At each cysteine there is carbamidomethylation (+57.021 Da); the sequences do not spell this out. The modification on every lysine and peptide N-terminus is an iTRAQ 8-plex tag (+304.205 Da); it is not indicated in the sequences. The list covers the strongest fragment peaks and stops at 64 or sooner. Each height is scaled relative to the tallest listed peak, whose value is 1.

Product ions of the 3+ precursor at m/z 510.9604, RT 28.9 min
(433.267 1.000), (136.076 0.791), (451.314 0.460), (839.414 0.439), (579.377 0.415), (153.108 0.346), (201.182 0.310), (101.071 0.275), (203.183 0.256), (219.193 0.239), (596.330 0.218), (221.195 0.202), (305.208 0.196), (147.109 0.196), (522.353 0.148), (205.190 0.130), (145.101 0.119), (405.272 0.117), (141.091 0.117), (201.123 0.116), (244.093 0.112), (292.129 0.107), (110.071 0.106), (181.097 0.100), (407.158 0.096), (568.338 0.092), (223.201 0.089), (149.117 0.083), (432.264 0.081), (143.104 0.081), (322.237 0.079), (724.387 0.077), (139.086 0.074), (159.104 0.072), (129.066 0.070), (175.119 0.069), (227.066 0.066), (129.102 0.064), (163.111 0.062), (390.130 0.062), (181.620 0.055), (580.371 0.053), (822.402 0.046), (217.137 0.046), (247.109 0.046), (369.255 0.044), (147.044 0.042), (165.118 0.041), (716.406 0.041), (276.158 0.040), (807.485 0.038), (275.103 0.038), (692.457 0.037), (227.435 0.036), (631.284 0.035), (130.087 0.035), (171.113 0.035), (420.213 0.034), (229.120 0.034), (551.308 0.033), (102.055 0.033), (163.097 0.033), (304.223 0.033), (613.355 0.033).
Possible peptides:
  QYQDLGAK - 99%
Chemical formula: C54[13C]14H111N17[15N]2O20
Intensity explained: 53%
Precursor neutral mass: 1529.859 Da
Order not fixed by the main ion series: none
Peak labels: imm Q (101.071) | int(GA) (129.066) | imm Y (136.076) | int(LG) (171.113) | int(QD) (244.093) | int(YQ) (292.129) | cleaved tag (305.208) | a1 (405.272) | b1 (433.267) | y1 (451.314) | y2 (522.353) | a2 (568.338) | y3 (579.377) | b2 (596.330) | y4 (692.457) | b3 (724.387) | y5 (807.485) | b4 (839.414)

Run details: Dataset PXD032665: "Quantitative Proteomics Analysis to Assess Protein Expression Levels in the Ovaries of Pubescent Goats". Sample source (organism): Capra hircus. Peptides were generated by digestion with trypsin. What were the spectra measured on? Q Exactive HF.